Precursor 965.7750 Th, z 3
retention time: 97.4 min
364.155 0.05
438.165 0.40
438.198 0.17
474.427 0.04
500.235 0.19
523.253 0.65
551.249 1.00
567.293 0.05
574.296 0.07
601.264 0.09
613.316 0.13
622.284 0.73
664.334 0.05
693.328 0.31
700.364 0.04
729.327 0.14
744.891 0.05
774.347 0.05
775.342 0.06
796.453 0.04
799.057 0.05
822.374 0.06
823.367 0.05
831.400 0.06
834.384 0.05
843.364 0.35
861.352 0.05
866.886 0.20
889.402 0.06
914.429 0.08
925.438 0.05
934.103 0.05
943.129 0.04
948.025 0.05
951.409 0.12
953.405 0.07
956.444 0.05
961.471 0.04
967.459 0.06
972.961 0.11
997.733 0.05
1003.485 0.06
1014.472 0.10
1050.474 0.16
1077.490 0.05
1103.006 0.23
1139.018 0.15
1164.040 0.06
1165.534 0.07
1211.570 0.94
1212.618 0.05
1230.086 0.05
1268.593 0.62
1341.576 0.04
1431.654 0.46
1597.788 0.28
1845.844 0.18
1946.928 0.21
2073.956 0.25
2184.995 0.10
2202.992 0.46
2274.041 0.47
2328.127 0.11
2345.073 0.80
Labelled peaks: 438.165 b3 | 438.198 y4 | 523.253 a4 | 551.249 b4 | 601.264 y5 | 622.284 b5 | 693.328 b6 | 729.327 y6 | 843.364 y7 | 866.886 y15++ | 914.429 y16-H2O++ | 951.409 b8 | 956.444 y8 | 972.961 y17++ | 1050.474 b9 | 1164.040 y21-H2O++ | 1211.570 y11 | 1268.593 y12 | 1431.654 y13 | 1845.844 y16 | 2073.956 y18 | 2184.995 y19-H2O | 2202.992 y19 | 2274.041 y20 | 2345.073 y21
Top candidate: [-17.0265]-QYYIAAEEVIWDYGPTGINQYSGM[+15.9949]K (prob. 99%)
Modified residues: cyclisation to pyroglutamate on the N-terminus and oxidation on M24 | Formula: C133H187N29O42S | Monoisotopic mass: 2894.3109 Da | Precursor error: -2.7 ppm

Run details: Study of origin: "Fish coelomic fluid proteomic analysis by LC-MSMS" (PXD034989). Digestion: trypsin. Measured on timsTOF Pro.